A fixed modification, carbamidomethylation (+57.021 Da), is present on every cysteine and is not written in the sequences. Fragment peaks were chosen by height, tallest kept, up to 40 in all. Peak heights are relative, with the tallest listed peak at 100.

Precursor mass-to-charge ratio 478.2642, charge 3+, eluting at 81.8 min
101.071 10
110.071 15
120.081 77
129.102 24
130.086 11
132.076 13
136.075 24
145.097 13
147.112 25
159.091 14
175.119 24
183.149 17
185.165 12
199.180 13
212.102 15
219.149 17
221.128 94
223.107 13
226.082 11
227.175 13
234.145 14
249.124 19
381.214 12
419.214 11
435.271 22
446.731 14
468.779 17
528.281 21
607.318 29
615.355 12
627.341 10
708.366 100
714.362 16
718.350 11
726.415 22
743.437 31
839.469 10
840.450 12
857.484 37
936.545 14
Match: VFSYPIVETIHK (75%)
Observed mass: 1431.771 Da
Peak labels: imm. H 110.071; imm. F 120.081; y1-H2O 129.102; y1-NH3 130.086; imm. Y 136.075; y1 147.112; a2 219.149; y8 2+ 468.779; y5 627.341; y6 726.415; y8 936.545

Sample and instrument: Proteins were proteolysed with trypsin. Fragmentation mode: HCD.